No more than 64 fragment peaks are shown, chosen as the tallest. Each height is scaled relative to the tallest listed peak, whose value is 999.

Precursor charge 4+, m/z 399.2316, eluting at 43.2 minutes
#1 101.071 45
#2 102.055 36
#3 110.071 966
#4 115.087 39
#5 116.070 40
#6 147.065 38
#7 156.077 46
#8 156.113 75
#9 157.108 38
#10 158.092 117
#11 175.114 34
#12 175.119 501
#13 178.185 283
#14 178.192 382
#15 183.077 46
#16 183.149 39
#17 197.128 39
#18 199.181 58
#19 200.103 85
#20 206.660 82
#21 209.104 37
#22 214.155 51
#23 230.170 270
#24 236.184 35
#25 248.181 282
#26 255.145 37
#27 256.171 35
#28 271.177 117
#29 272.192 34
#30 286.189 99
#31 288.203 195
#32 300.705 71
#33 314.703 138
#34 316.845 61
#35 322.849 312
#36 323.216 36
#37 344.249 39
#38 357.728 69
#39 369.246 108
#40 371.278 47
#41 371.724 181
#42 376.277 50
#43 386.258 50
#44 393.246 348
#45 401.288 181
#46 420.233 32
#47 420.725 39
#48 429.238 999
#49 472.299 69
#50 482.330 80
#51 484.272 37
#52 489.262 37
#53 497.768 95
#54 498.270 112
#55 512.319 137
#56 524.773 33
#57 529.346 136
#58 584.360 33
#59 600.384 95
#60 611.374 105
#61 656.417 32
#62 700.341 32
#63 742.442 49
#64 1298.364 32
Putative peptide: (+229.16)-RLENN(+0.98)HAQLLR (99%)
Chemical formula: C65[13C]4H117N22[15N]O20
Cleavages seen: 8 of 10
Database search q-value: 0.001
Source protein: Caveolae-associated protein 2 (CAVIN2, O95810)
Protein positions: 141-151
Protein's organism: Homo sapiens
Precursor neutral mass: 1592.897 Da
Residues the ladder does not order: R1-E3
Ion assignments: [(101.071, "immonium Q"), (102.055, "immonium E"), (110.071, "immonium H"), (157.108, "y1-H2O"), (158.092, "y1-NH3"), (175.119, "y1"), (200.103, "internal AQ"), (209.104, "internal HA"), (230.170, "cleaved tag"), (271.177, "y2-NH3"), (288.203, "y2"), (314.703, "b3 2+"), (371.724, "b4 2+"), (401.288, "y3"), (420.233, "b5-H2O 2+"), (420.725, "b5-NH3 2+"), (429.238, "b5 2+"), (482.330, "b2-NH3"), (497.768, "b6 2+"), (498.270, "b6 2+ isotope"), (512.319, "y4-NH3"), (524.773, "b7-NH3 2+"), (529.346, "y4"), (600.384, "y5"), (611.374, "b3-NH3"), (742.442, "b4")]

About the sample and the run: The material is from Homo sapiens. Proteolytic enzyme: trypsin. For these measurements the instrument was Q Exactive and fragmentation was done by HCD.